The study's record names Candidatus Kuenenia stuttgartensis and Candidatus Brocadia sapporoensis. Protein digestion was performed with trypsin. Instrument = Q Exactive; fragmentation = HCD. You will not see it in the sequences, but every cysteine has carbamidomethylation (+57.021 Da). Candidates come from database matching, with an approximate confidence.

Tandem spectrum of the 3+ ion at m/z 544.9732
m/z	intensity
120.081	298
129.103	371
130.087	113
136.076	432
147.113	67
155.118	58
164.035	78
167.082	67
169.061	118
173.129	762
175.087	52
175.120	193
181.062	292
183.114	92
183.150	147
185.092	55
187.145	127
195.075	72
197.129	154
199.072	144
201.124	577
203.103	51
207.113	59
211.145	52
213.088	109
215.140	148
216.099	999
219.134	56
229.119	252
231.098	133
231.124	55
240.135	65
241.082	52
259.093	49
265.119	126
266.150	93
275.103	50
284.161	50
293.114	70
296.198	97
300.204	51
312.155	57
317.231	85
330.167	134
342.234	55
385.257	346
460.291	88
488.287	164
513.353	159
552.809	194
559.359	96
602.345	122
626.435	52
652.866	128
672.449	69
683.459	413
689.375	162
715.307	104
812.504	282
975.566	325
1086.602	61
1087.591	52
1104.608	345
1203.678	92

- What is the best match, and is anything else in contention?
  {"SQITVEYEGLKPIR": 0.99}

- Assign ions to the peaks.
  imm(Y) 136.076, int TV-CO 173.129, y1 175.120, int TV-H2O 183.114, int PI-CO 183.150, int IT-CO 187.145, int IT-H2O 197.129, b2-NH3 199.072, int TV 201.124, int PI 211.145, int IT 215.140, b2 216.099, int VE 229.119, int EY-CO 265.119, int EY-H2O 275.103, int EY 293.114, b3-NH3 312.155, int TVE 330.167, y6(2+) 342.234, y3 385.257, y8(2+) 488.287, y4 513.353, y9(2+) 552.809, y10(2+) 602.345, y5 626.435, y11(2+) 652.866, y6 683.459, y7 812.504, y8 975.566, y9-H2O 1086.602, y9-NH3 1087.591, y9 1104.608, y10 1203.678